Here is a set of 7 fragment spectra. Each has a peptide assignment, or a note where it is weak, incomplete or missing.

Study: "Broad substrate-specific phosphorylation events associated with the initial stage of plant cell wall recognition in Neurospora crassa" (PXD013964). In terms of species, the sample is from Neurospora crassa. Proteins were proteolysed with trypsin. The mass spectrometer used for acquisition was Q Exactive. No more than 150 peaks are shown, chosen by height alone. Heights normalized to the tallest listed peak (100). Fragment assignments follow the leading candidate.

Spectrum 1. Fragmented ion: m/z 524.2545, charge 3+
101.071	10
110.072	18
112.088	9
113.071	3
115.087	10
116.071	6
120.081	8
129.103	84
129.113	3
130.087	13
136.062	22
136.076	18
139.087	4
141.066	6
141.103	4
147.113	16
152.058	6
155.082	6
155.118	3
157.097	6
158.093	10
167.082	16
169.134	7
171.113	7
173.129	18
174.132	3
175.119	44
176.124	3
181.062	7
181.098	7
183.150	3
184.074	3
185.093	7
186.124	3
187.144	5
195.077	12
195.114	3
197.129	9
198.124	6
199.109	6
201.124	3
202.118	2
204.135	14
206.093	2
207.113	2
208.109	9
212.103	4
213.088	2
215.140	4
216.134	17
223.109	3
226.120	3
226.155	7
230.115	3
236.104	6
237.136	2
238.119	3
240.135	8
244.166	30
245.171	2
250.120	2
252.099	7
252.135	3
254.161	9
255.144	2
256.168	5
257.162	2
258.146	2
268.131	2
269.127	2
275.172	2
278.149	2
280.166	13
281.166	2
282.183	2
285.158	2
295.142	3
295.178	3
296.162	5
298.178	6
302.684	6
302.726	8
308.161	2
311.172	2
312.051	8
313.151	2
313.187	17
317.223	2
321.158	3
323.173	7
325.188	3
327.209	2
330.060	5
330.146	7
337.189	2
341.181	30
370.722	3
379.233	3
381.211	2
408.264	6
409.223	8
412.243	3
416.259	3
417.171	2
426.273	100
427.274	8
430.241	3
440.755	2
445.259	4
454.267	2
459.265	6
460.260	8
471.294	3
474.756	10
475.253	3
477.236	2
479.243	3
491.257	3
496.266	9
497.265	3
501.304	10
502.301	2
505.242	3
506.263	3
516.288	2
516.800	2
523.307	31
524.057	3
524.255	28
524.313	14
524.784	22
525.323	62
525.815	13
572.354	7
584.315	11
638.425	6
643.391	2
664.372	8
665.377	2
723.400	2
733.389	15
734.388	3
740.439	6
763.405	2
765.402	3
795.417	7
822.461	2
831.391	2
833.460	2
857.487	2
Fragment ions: -
Match: not identified

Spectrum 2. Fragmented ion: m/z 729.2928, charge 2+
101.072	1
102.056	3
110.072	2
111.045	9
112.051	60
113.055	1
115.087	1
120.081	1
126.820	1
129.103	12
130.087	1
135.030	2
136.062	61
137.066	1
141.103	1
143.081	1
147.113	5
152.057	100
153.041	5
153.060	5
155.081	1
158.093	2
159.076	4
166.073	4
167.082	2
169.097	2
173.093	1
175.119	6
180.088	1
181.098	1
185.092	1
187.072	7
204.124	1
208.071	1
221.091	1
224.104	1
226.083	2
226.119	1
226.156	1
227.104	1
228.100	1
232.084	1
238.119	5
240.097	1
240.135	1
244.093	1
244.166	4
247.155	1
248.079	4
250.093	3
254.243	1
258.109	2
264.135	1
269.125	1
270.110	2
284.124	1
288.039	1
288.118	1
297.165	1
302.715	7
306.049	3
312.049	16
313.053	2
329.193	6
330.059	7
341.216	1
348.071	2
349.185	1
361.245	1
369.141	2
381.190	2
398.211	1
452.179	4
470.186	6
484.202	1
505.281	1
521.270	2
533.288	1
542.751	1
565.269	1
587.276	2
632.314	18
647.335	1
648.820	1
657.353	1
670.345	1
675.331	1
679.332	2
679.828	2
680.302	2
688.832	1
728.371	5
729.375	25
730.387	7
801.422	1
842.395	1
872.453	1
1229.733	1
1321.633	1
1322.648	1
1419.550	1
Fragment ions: -
Match: no confident match

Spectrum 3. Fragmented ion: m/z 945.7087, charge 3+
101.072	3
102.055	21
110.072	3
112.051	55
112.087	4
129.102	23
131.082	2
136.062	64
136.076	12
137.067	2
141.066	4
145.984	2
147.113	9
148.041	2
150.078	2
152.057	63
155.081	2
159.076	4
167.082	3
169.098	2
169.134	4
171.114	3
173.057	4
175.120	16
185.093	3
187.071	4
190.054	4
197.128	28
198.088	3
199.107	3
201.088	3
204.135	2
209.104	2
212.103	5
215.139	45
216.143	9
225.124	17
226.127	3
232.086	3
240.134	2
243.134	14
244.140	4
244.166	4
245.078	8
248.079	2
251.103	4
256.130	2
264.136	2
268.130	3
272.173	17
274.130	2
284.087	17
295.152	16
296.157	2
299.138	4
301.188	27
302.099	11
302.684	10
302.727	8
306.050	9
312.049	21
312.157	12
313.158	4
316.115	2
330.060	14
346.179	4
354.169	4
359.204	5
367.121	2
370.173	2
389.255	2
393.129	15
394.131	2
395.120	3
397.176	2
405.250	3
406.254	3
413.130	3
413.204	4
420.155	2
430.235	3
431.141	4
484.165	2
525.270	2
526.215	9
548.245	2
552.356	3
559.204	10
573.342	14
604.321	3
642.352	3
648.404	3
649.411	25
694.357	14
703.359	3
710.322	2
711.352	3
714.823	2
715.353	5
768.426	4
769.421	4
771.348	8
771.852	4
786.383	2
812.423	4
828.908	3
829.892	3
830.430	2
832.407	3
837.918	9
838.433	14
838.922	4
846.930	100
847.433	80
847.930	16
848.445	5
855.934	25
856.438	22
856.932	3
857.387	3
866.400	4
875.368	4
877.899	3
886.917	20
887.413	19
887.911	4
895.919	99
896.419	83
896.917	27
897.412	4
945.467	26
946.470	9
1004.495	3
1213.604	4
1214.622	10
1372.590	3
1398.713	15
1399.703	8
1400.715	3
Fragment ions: -
Match: unassigned

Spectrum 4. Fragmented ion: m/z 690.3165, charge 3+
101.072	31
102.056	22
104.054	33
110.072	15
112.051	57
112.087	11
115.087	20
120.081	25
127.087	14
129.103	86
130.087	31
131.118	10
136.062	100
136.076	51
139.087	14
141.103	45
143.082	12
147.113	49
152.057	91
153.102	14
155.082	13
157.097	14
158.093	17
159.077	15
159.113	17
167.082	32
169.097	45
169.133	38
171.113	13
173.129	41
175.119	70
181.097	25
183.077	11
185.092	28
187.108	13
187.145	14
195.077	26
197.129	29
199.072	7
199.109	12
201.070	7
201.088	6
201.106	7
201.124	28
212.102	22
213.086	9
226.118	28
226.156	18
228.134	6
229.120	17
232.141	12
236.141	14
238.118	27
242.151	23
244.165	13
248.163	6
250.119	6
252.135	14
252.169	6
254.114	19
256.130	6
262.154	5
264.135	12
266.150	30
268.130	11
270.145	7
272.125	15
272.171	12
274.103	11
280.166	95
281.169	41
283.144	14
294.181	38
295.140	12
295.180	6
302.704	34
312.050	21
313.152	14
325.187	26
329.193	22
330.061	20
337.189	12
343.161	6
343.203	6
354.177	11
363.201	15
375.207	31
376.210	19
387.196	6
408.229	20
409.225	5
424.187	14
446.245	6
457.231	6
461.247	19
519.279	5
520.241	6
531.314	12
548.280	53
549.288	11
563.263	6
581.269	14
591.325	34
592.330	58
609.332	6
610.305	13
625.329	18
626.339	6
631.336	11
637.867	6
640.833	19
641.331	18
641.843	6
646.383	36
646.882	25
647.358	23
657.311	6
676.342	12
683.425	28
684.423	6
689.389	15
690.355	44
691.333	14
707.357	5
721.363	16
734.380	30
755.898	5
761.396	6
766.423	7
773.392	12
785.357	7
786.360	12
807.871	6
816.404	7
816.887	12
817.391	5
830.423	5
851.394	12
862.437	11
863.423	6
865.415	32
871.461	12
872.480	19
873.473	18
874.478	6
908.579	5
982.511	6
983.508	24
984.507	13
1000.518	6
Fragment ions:
175.119 → y_1
461.247 → y_5
548.280 → y_6
734.380 → y_8
865.415 → y_9
229.120 → b_2
158.093 → y_1-NH3
387.196 → y_4-NH3
201.124 → a_2
102.056 → immonium E
104.054 → immonium M
112.087 → immonium R-NH3
549.288 → y_6 isotope
Match: VET(+79.97)PSTPANAGVMSVSGSAAR
Match probability: 0.40
Close rivals: VETPST(+79.97)PANAGVMSVSGSAAR (prob. 0.25); VETPS(+79.97)TPANAGVMSVSGSAAR (prob. 0.25)
These differ only in where the modification sits.

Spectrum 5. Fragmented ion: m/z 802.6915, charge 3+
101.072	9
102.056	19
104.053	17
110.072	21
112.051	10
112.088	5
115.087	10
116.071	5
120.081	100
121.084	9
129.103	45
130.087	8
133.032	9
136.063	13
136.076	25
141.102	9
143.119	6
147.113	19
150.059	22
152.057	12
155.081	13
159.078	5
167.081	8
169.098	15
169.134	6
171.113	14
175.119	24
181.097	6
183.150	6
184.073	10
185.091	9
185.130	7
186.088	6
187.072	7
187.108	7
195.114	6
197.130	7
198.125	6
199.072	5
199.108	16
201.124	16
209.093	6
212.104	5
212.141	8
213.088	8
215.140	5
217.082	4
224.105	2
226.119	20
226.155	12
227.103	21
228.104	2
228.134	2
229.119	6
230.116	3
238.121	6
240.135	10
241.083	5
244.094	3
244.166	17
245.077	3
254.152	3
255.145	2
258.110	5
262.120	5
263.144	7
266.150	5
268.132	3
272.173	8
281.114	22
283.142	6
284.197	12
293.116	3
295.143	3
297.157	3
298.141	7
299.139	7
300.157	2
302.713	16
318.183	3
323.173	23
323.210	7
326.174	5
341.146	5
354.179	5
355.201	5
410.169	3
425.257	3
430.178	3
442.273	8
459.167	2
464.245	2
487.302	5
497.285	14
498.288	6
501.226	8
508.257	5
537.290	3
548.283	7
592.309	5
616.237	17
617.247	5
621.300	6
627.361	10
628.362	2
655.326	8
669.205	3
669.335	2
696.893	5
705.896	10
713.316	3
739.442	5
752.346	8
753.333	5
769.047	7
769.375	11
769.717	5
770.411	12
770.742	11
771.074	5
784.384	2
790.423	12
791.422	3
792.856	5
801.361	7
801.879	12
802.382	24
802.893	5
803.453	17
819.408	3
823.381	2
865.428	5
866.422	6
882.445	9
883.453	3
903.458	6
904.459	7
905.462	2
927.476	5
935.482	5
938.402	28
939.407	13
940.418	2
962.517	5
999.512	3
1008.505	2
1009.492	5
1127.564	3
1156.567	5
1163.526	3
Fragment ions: -
Match: unknown

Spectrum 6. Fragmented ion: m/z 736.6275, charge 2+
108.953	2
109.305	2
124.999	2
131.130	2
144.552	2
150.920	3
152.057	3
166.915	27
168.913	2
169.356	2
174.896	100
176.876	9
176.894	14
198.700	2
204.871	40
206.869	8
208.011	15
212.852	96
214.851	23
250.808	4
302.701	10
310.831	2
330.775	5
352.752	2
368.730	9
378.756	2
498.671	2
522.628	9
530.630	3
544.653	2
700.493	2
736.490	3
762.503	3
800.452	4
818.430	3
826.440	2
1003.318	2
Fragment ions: -
Match: no confident match

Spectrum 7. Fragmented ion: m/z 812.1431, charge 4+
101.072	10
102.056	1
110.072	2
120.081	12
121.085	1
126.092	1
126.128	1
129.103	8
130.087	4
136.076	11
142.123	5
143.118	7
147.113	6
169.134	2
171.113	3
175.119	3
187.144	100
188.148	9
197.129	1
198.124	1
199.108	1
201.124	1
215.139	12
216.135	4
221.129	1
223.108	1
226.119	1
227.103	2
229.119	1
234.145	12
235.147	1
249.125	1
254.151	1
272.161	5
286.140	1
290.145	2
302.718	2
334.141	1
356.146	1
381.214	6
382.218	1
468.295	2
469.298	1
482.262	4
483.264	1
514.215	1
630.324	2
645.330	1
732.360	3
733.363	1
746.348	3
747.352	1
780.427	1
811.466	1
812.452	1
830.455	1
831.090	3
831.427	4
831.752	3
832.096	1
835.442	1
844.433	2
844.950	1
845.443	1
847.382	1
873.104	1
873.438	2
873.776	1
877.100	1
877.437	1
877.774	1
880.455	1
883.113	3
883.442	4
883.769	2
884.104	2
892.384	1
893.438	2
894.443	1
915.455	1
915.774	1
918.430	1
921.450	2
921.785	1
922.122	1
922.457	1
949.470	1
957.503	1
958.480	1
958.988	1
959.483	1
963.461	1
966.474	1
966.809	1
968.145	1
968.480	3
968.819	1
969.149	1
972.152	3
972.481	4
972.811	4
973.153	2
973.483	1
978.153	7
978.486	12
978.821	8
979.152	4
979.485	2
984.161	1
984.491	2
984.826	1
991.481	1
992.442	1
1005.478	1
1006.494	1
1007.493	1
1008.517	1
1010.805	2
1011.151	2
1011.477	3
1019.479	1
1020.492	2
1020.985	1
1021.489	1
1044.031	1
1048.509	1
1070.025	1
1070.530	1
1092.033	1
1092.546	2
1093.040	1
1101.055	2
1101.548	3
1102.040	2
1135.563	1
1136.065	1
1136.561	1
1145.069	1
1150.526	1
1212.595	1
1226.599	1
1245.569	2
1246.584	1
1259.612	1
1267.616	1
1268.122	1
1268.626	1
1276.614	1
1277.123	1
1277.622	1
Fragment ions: -
Match: unidentified